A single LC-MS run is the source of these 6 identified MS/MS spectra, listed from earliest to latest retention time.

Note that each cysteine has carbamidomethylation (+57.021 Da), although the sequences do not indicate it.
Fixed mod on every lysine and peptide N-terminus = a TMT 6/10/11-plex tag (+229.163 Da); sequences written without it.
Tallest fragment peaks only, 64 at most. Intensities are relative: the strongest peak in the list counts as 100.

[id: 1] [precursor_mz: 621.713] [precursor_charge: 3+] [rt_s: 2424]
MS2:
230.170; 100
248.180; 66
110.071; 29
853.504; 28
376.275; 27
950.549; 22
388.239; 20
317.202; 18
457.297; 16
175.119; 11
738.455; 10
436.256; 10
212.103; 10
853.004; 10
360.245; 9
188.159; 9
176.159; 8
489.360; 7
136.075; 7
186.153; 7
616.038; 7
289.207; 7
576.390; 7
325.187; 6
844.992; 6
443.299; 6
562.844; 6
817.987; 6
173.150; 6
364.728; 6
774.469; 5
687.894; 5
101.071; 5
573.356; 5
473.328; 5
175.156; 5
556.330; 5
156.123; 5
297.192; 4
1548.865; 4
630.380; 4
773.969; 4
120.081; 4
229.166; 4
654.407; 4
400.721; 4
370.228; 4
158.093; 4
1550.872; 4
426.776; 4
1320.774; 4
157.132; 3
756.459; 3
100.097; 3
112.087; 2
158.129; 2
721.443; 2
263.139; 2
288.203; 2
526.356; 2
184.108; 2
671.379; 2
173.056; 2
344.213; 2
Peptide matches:
1. SAPAKPNYSLK 0.99
Ions assigned:
136.08,Imm-Y
230.17,tag ion
289.21,a1
317.20,b1
360.25,a2
370.23,y4^2
376.28,y1
388.24,b2
457.30,b5^2
489.36,y2
526.36,internal PAK
556.33,b4
562.84,b7^2
576.39,y3
616.04,p-NH3^3
654.41,y7^2
687.89,b9^2
721.44,y4-H2O
738.46,y9^2
773.97,y10^2
774.47,y10^2 iso1
853.50,y5
950.55,y6

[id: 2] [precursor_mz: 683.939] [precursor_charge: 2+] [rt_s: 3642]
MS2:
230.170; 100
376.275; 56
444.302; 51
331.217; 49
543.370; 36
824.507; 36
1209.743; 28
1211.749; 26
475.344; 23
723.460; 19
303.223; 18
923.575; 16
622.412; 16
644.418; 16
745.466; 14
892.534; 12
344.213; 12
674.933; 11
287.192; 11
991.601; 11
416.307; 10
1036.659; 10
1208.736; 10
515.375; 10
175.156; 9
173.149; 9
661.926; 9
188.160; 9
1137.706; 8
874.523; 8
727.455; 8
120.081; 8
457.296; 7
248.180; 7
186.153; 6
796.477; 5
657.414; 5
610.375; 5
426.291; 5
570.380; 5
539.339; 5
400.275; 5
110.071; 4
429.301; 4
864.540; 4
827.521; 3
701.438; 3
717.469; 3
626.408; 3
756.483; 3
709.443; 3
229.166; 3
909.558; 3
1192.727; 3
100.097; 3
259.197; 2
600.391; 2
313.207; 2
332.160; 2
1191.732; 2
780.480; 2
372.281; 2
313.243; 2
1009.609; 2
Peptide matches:
1. TLVTTFVK 0.99
Ions assigned:
120.08,Imm-F
230.17,tag ion
303.22,a1
331.22,b1
376.28,y1
416.31,a2
426.29,b2-H2O
444.30,b2
475.34,y2
515.38,a3
543.37,b3
622.41,y3
626.41,b4-H2O
644.42,b4
674.93,p-H2O^2
717.47,a5
723.46,y4
727.46,b5-H2O
745.47,b5
824.51,y5
864.54,a6
874.52,b6-H2O
892.53,b6
923.58,y6
991.60,b7
1036.66,y7

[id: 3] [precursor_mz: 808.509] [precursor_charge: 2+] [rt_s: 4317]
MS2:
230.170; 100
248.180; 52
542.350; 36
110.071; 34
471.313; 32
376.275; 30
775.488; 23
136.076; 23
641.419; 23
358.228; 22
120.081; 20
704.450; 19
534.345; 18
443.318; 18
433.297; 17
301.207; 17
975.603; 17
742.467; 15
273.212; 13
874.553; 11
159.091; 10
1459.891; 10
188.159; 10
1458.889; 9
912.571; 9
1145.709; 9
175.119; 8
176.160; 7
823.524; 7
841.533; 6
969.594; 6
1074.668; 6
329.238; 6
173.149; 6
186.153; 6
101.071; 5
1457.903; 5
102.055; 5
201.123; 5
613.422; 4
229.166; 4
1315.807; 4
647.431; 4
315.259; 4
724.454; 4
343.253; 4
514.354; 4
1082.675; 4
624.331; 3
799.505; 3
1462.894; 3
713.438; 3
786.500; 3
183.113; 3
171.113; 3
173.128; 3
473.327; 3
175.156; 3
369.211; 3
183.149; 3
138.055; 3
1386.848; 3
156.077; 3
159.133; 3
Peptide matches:
1. AGIAVTVAGLTGK 0.99
Ions assigned:
171.11,internal GI
173.13,internal VT-CO
183.11,internal VT-H2O
201.12,internal VT
230.17,tag ion
273.21,a1
301.21,b1
358.23,b2
376.28,y1
433.30,y2
443.32,a3
471.31,b3
514.35,a4
534.35,y3
542.35,b4
613.42,a5
641.42,b5
647.43,y4
704.45,y5
724.45,b6-H2O
742.47,b6
775.49,y6
799.51,p-H2O^2
823.52,b7-H2O
841.53,b7
874.55,y7
912.57,b8
969.59,b9
975.60,y8
1074.67,y9
1082.68,b10
1145.71,y10
1315.81,y12

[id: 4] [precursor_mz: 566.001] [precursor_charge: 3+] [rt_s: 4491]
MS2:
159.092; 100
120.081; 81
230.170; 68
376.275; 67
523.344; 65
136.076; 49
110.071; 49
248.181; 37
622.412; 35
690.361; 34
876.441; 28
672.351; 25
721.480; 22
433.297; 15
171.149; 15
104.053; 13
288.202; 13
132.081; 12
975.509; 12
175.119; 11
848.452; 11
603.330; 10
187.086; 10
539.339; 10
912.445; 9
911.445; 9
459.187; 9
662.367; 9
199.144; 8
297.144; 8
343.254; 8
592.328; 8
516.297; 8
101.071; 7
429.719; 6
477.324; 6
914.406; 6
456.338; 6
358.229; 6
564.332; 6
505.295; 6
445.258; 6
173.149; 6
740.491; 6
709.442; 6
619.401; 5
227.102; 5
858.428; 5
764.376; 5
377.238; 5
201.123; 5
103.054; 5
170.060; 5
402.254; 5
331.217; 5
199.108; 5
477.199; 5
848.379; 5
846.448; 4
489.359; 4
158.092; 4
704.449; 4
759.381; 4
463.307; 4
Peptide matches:
1. TANSSWVVVFK 0.99
Ions assigned:
120.08,Imm-F
159.09,Imm-W
171.15,internal VV-CO
199.14,internal VV
230.17,tag ion
331.22,b1
376.28,y1
402.25,b2
516.30,b3
523.34,y2
603.33,b4
622.41,y3
662.37,a5
672.35,b5-H2O
690.36,b5
704.45,y4-NH3
721.48,y4
858.43,b6-H2O
876.44,b6
975.51,b7

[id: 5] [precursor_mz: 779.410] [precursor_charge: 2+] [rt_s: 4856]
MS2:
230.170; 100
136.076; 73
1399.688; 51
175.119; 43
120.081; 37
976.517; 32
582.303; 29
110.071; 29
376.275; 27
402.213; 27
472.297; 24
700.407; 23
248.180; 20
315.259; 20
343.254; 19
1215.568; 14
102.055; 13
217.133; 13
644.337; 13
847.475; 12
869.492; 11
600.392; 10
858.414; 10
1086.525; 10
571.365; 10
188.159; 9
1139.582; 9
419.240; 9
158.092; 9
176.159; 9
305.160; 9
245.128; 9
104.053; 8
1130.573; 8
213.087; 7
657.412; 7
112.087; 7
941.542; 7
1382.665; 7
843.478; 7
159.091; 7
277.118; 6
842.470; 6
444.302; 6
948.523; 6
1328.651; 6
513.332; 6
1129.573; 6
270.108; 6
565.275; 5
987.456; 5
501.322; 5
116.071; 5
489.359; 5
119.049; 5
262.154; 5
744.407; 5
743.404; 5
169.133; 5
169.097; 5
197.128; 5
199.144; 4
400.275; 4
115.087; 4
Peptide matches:
1. IEVEFEYPFR 0.99
Ions assigned:
102.06,Imm-E
112.09,Imm-R-NH3
120.08,Imm-F
136.08,Imm-Y
158.09,y1-NH3
175.12,y1
217.13,internal PF-CO
230.17,tag ion
245.13,internal PF
277.12,internal EF
305.16,y2-NH3
315.26,a1
343.25,b1
402.21,y3-NH3
419.24,y3
444.30,a2
472.30,b2
565.28,y4-NH3
571.37,b3
582.30,y4
700.41,b4
847.48,b5
858.41,y6
948.52,a6
976.52,b6
987.46,y7
1086.53,y8
1139.58,b7
1215.57,y9

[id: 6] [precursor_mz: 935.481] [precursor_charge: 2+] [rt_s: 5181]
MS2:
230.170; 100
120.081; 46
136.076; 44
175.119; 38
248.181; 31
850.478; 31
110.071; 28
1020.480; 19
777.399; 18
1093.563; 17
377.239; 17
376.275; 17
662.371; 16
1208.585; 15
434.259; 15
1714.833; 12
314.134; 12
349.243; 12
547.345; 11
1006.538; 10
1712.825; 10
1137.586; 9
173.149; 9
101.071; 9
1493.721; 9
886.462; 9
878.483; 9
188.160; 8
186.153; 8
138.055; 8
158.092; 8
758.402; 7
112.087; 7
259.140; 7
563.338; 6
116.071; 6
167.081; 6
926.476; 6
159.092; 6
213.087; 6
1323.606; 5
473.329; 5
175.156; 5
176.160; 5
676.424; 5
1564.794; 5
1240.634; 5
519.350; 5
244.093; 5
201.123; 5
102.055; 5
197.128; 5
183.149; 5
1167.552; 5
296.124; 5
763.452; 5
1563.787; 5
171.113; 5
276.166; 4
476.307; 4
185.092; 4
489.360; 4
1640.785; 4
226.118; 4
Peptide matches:
1. FGIDDQDFLNSLTR 0.99
Ions assigned:
101.07,Imm-Q
112.09,Imm-R-NH3
120.08,Imm-F
158.09,y1-NH3
175.12,y1
230.17,tag ion
259.14,y2-NH3
276.17,y2
349.24,a1
377.24,b1
434.26,b2
519.35,a3
547.35,b3
662.37,b4
777.40,b5
850.48,y7
926.48,p-H2O^2
1020.48,b7
1093.56,y9
1167.55,b8
1208.59,y10
1323.61,y11
1493.72,y13
Probably co-isolated: FVSISDQYAPTDIGTESQIFISR [z=3] - b2 476.31, b3 563.34, b4 676.42, b5 763.45, b6 878.48, b7 1006.54, y10 1137.59, b9 1240.63

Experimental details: Source species: Oreochromis niloticus niloticus. Tissue lysis in urea/SDS, reduction, alkylation, trypsin digestion, TMT labelling, pooling, high-pH reversed-phase fractionation, then nanoLC C18 with Q Exactive MS/MS (m/z 350-1300). Recorded for this sample: fraction: 10. The sample was digested using trypsin. Setup: Q Exactive, HCD.